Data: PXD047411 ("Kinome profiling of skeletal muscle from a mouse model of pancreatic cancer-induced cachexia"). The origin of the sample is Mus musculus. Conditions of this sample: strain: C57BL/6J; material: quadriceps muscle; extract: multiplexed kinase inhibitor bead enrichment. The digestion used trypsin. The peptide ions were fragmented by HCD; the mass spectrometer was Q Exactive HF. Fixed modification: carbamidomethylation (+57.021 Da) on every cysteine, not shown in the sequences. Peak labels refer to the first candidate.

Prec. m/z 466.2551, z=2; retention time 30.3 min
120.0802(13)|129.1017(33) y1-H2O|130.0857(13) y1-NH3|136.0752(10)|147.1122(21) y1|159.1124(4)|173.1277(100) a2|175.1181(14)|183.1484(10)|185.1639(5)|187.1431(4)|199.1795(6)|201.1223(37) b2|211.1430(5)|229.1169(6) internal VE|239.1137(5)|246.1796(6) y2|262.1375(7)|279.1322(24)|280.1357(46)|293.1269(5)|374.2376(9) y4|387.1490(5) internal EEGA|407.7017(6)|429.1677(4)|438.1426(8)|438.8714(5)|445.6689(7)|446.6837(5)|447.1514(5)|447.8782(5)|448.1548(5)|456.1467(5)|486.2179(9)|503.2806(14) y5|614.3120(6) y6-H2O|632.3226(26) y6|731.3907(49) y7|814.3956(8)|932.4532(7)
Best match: SLVEEGAVK
Estimated probability: 99%
Competing matches: none found
Modifications: none
Theoretical neutral mass: 930.5022 Da
Precursor error: -7.0 ppm
Matched intensity: 58%
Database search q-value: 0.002
Peptide ends: one end was not made by the enzyme
Order taken from the database: S1-L2, G6-A7